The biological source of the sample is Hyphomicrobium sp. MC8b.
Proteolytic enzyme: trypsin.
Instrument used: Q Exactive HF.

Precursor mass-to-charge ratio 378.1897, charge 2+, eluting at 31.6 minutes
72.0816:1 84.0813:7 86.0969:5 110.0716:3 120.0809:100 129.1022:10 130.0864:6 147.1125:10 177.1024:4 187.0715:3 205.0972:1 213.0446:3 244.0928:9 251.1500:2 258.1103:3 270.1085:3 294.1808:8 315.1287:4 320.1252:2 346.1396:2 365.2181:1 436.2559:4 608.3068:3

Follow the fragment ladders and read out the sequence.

From precursor m/z 378.1897 and charge 2+, the neutral mass comes to 754.365 Da.

y ladder, starting at 19.018 for water plus a proton, read from the C-terminus:
y1 147.1125: +128.0947 = K
y2 294.1808: +147.0683 = F
y3 365.2181: +71.0373 = A
y4 436.2559: +71.0378 = A
y6 608.3068: +172.0509 = possibly D + G (order not shown)
Remainder from the last y ion to MH+: 147.07 = F

b ladder, read from the N-terminal end, beginning with a proton (1.007):
b2 205.0972: +204.0899 = possibly F + G (order not shown)
b3 320.1252: +115.0280 = D

Given the precursor mass, the b ion at 205.0972 and the y ion at 608.3068 break bonds that are 57.02 apart: G

Calculated mass 754.365 Da; matched peptide FGDAAFK.

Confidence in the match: almost certain, 99%
Assignments:
147.11 → y1
294.18 → y2
365.22 → y3
436.26 → y4
608.31 → y6
205.10 → b2
320.13 → b3
129.10 → y1-H2O
130.09 → y1-NH3
177.10 → a2
187.07 → DA internal
244.09 → GDA internal
258.11 → DAA internal
315.13 → GDAA internal
84.08 → Imm-K-NH3
120.08 → Imm-F